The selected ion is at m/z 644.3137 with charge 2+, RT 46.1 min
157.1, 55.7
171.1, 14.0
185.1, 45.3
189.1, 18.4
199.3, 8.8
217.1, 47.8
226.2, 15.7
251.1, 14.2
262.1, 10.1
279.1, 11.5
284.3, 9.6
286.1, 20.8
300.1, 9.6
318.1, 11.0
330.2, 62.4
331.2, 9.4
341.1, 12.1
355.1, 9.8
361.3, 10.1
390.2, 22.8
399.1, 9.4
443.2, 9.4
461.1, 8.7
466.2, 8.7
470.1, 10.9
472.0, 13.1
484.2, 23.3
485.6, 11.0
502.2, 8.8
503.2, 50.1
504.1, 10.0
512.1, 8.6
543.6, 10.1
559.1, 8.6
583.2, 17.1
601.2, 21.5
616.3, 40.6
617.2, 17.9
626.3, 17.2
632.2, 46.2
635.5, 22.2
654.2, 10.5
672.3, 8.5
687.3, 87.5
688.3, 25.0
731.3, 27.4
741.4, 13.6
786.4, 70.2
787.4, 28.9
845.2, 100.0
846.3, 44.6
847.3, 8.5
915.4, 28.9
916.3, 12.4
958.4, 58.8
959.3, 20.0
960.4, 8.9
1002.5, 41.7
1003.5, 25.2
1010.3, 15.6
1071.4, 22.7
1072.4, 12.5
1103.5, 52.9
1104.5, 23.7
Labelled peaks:
ion	m/z
a2	189.1
b2	217.1
y2	226.2
b3	330.2
y3	341.1
b4	443.2
y4	472.0
y5	632.2
prec-H2O^2	635.5
y6	731.3
y7	845.2
y7 iso1	846.3
y8	958.4
y8 iso1	959.3
y9	1071.4
y9 iso1	1072.4
Likeliest peptide: TDLLNVC(+57.02)MDAK(+8.01) [0.99]
Modified residues: carbamidomethylation on C7 and a heavy SILAC label on K11 | Monoisotopic mass: 1286.6090 Da | Mass error: +3.0 ppm | Share of listed intensity explained: 35% | Bond coverage: 8 of 10 | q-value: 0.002 | Stretches of unproven order: T1-D2, A10-K11

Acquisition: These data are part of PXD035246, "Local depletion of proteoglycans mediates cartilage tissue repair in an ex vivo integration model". The biological material was derived from Sus scrofa domesticus. Recorded for this sample: material: articular cartilage explant; medium: SILAC DMEM with 10% dialyzed FBS, heavy arginine and lysine. Cleaved with trypsin. Acquisition: HCD on Orbitrap Fusion Lumos. Fragment masses are of low resolution, good to about 0.5 m/z.